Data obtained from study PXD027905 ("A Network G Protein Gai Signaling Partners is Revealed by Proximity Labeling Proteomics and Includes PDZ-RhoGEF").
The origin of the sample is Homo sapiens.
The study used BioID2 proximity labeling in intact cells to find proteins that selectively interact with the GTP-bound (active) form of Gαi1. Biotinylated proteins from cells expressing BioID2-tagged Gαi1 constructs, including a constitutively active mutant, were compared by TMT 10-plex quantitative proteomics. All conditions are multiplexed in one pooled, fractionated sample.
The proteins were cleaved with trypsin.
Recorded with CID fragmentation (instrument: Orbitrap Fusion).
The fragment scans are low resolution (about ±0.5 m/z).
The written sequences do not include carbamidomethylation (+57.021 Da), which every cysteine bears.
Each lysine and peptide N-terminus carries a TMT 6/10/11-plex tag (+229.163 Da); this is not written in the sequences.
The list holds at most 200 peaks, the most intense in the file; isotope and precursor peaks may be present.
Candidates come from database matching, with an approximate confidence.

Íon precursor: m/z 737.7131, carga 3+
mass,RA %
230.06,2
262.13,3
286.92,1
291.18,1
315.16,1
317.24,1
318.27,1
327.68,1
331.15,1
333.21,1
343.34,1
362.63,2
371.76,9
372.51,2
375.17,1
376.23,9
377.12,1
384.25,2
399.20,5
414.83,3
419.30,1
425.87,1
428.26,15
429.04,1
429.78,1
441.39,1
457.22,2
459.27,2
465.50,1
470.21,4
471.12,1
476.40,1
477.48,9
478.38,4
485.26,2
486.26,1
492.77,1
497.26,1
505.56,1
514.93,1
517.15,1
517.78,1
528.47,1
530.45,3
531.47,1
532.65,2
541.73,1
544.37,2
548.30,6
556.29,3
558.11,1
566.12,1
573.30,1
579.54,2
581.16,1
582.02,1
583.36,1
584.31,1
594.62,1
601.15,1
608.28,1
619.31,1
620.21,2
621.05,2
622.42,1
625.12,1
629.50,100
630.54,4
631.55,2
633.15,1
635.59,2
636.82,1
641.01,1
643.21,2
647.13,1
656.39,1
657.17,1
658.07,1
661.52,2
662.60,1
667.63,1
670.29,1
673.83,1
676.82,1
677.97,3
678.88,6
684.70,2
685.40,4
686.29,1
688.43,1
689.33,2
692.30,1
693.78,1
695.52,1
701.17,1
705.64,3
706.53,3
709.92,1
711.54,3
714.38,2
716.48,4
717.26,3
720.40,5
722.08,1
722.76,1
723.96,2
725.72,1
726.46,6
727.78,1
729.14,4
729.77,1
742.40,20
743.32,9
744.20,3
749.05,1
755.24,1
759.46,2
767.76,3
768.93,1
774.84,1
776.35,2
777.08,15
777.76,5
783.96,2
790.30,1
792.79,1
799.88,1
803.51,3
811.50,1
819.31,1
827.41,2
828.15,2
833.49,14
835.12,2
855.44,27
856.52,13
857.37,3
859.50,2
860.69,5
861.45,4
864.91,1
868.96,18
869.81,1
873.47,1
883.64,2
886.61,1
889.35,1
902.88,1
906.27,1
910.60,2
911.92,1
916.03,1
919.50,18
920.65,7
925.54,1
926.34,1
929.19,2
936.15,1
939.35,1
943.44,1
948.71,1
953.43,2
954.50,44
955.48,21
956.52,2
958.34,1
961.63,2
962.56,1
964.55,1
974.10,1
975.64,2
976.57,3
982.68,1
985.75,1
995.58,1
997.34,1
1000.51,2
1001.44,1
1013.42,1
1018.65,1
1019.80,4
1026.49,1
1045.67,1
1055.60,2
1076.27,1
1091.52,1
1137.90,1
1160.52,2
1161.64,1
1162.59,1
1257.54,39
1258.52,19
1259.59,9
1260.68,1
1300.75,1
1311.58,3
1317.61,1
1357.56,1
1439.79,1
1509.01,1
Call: SPAAEGLVPCGSLCIAHSR
ID confidence: 99%
Modified residues: only the fixed ones
Cleavages seen: 10 of 18
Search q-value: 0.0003
Residues whose order the peaks leave open: S1-A3, P9-L13, C14-I15, S18-R19
Fragment assignments:
262.13	y2 +SR
399.20	y3 +H
470.21	y4 +A
743.32	y6 +CI
1257.54	y11
629.50	y11^2
485.26	b3 +SPA
556.29	b4 +A
685.40	b5 +E
742.40	b6 +G
371.76	b6^2
855.44	b7 +L
428.26	b7^2
954.50	b8 +V
620.21	y11-18^2
457.22	a3
714.38	a6
471.12	y4+i
486.26	b3+i
686.29	b5+i
744.20	y6+i
955.48	b8+i
1258.52	y11+i